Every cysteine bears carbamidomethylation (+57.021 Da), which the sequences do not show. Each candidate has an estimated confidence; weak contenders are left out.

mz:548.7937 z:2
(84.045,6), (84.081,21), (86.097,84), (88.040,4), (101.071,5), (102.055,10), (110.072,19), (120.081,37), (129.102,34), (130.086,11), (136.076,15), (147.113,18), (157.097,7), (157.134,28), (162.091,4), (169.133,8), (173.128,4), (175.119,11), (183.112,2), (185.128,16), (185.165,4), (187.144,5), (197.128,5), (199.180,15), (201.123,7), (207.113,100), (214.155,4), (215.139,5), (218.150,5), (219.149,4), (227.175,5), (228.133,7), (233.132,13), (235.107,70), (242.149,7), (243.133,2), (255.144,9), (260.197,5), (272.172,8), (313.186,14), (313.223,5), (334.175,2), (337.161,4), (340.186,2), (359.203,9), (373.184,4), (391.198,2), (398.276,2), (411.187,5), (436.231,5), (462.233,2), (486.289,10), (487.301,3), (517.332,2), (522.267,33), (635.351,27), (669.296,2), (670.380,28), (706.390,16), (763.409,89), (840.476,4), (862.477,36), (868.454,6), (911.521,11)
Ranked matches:
- SFVGAIYSPR [0.99]
PTMs: none
Molecular formula: C51H77N13O14
Error: +1.4 ppm
Bond coverage: 8 of 9
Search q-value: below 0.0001
Source protein: Sarcosine dehydrogenase (A0A7M7H5V6)
Protein positions: 219-228
Protein's organism: Nasonia vitripennis
Peak identities:
86.097 → Imm-L/I
120.081 → Imm-F
129.102 → VG-CO internal
136.076 → Imm-Y
157.097 → VG internal
157.134 → AI-CO internal
175.119 → y1
185.128 → AI internal
207.113 → a2
228.133 → VGA internal
235.107 → b2
242.149 → GAI internal
255.144 → y2-NH3
272.172 → y2
334.175 → b3
359.203 → y3
373.184 → b4-H2O
391.198 → b4
462.233 → b5
522.267 → y4
635.351 → y5
706.390 → y6
763.409 → y7
862.477 → y8

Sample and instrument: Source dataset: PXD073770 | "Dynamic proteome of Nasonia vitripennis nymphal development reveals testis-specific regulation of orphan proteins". Taxon: Nasonia vitripennis. Digestion was done with trypsin. Run on Q Exactive HF.